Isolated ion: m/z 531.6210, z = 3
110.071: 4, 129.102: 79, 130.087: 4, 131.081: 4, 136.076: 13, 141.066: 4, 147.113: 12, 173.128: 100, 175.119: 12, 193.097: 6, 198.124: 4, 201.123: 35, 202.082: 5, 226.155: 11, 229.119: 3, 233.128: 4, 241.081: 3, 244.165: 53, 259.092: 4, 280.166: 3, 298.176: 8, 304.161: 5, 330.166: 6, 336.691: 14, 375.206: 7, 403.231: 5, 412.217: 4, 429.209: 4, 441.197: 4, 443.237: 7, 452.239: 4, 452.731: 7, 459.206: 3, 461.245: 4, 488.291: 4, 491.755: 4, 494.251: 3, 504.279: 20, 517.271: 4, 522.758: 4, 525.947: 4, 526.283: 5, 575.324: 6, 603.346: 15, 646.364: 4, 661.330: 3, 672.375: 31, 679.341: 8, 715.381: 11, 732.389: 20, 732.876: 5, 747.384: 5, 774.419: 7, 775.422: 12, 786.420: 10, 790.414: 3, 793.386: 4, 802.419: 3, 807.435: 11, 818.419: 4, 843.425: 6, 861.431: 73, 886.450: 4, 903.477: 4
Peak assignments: 129.102 [y1-H2O], 130.087 [y1-NH3], 136.076 [immonium Y], 147.113 [y1], 198.124 [b2-H2O], 226.155 [y2-H2O], 244.165 [y2], 280.166 [PSL-H2O internal], 298.176 [PSL internal], 336.691 [y6^2], 375.206 [y3], 412.217 [b4-NH3], 452.239 [b8-H2O^2], 452.731 [b8-NH3^2], 461.245 [b8^2], 488.291 [y4], 525.947 [precursor-NH3^3], 526.283 [precursor-NH3^3+i], 575.324 [y5], 661.330 [b6-H2O], 672.375 [y6], 679.341 [b6], 732.876 [y13^2], 786.420 [y7], 790.414 [b7-NH3], 807.435 [b7], 903.477 [b8-H2O]
Putative peptide: KSNVSYKNPSLMPK (prob. 99%)
Mods: none
Elemental formula: C70H117N19O21S
Monoisotopic mass: 1591.8392 Da
Precursor error: +1.2 ppm
Share of listed intensity explained: 43%

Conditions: Organisms in this study: Homo sapiens and Mus musculus. Digestion was done with trypsin. Which instrument? Q Exactive.